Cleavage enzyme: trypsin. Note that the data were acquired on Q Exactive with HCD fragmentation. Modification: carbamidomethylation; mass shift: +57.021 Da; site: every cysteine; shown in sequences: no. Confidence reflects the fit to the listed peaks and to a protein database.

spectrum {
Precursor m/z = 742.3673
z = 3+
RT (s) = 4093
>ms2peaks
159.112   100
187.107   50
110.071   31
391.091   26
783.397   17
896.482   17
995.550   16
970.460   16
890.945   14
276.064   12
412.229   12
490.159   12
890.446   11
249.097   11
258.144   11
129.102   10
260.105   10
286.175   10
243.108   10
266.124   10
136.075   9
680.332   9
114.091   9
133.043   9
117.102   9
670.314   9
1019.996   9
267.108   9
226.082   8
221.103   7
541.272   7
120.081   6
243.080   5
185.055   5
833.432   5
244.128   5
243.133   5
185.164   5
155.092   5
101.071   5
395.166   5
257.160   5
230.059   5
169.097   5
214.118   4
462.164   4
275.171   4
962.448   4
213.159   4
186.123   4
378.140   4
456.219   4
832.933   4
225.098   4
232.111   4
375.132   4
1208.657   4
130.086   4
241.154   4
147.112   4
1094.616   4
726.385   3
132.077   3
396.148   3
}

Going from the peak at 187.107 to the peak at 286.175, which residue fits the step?
Between the peaks lies a gap of 99.068, matching valine (V), for which the residue mass is 99.068.

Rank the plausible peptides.
1. SVVCDDVNQNVVILEEHQK - 0.99

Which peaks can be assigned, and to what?
159.112 a2, 187.107 b2, 110.071 imm(H), 391.091 internal CDD, 783.397 y6, 896.482 y7, 995.550 y8, 970.460 y16 2+, 890.945 y15 2+ isotope, 276.064 internal CD, 412.229 y3, 490.159 internal VCDD, 890.446 y15 2+, 249.097 internal EH-H2O, 258.144 y2-NH3, 129.102 y1-H2O, 260.105 internal VC, 286.175 b3, 243.108 internal NQ, 266.124 internal HQ, 680.332 y17 3+, 133.043 imm(C(cam)), 670.314 y5, 1019.996 y17 2+, 267.108 internal EH, 541.272 y4, 833.432 y14 2+ isotope, 243.133 internal LE, 185.164 internal VI-CO, 101.071 imm(Q), 395.166 internal EHQ, 257.160 y2-H2O, 169.097 b2-H2O, 214.118 internal VN, 275.171 y2, 213.159 internal VI, 186.123 internal VN-CO, 378.140 internal EEH-H2O, 456.219 internal VNQN, 832.933 y14 2+, 232.111 internal VC-CO, 375.132 internal VCD, 1208.657 y10, 130.086 y1-NH3, 147.112 y1, 1094.616 y9, 396.148 internal EEH